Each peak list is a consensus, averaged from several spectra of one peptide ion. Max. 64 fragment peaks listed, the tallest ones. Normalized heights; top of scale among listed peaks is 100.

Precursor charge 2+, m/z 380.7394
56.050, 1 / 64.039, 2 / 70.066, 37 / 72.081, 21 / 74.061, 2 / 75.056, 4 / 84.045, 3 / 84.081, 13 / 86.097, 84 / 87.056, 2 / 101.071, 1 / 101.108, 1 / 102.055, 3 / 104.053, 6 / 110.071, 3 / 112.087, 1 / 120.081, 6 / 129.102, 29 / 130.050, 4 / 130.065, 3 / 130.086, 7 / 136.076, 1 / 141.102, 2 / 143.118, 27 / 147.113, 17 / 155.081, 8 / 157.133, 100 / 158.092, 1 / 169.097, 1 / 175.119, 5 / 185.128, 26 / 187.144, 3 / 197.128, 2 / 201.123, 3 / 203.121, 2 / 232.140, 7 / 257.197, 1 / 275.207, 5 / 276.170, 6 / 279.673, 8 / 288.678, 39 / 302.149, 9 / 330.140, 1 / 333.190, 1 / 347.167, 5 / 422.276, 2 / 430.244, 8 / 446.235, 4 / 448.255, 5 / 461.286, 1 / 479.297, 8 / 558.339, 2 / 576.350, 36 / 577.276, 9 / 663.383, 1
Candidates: {"ALPGFKK": "very strong, 99%"}
Modified residues: none
Molecular formula: C37H61N9O8
Theoretical neutral mass: 759.4643 Da
Intensity explained: 75%
Source protein: Elongation factor 4 (lepA, P60785)
Organism: Escherichia coli
Identified fragments:
56.050, 1 <none> / 64.039, 2 <none> / 70.066, 37 <Imm-P> / 72.081, 21 <none> / 74.061, 2 <none> / 75.056, 4 <none> / 84.045, 3 <none> / 84.081, 13 <Imm-K-NH3> / 86.097, 84 <Imm-L/I> / 87.056, 2 <none> / 101.071, 1 <none> / 101.108, 1 <Imm-K> / 102.055, 3 <none> / 104.053, 6 <none> / 110.071, 3 <none> / 112.087, 1 <none> / 120.081, 6 <Imm-F> / 129.102, 29 <y1-H2O> / 130.050, 4 <none> / 130.065, 3 <none> / 130.086, 7 <y1-NH3> / 136.076, 1 <none> / 141.102, 2 <none> / 143.118, 27 <none> / 147.113, 17 <y1> / 155.081, 8 <internal PG> / 157.133, 100 <a2> / 158.092, 1 <none> / 169.097, 1 <none> / 175.119, 5 <none> / 185.128, 26 <b2> / 187.144, 3 <none> / 197.128, 2 <none> / 201.123, 3 <none> / 203.121, 2 <none> / 232.140, 7 <none> / 257.197, 1 <y2-H2O> / 275.207, 5 <y2> / 276.170, 6 <internal FK> / 279.673, 8 <none> / 288.678, 39 <y5(2+)> / 302.149, 9 <internal PGF> / 330.140, 1 <none> / 333.190, 1 <internal GFK> / 347.167, 5 <none> / 422.276, 2 <y3> / 430.244, 8 <internal PGFK> / 446.235, 4 <none> / 448.255, 5 <none> / 461.286, 1 <y4-H2O> / 479.297, 8 <y4> / 558.339, 2 <none> / 576.350, 36 <y5> / 577.276, 9 <none> / 663.383, 1 <none>

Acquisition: Sample: Escherichia coli. The spectra were recorded with HCD fragmentation.